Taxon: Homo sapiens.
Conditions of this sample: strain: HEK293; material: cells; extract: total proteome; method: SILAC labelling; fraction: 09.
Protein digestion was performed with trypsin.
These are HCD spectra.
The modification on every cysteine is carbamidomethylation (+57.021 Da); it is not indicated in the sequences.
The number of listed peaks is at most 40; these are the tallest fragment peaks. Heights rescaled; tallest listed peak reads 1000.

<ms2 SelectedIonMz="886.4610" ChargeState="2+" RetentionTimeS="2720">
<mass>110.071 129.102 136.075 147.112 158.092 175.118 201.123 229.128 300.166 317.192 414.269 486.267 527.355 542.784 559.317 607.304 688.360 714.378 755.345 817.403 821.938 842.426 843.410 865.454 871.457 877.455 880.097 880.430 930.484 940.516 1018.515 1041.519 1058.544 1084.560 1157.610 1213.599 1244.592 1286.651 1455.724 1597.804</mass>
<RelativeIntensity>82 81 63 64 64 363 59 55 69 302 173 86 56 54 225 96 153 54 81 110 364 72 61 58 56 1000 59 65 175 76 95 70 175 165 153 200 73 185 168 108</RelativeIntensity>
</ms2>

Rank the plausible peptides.
ESLREVQLEELEAAR
Match probability: 99%

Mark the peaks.
y1-17 at 158.092 | y1 at 175.118 | SL internal at 201.123 | y2-17 at 229.128 | y3-17 at 300.166 | y3 at 317.192 | b4 at 486.267 | b9^2 at 542.784 | y5 at 559.317 | b10^2 at 607.304 | y6 at 688.360 | b6 at 714.378 | y7 at 817.403 | y14^2 at 821.938 | b7 at 842.426 | prec-18^2 at 877.455 | y8 at 930.484 | y9-17 at 1041.519 | y9 at 1058.544 | b9 at 1084.560 | y10 at 1157.610 | b10 at 1213.599 | y11 at 1286.651 | b12 at 1455.724 | b14 at 1597.804

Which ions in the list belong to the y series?
y1, y3, y5, y6, y7, y8, y9, y10, y11 and y14.

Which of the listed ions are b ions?
b4, b6, b7, b9, b10, b12 and b14.

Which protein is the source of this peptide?
Galactokinase (GALK1, P51570), residues 253 to 267.

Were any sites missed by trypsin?
Missed cleavage count: 1; located after R4.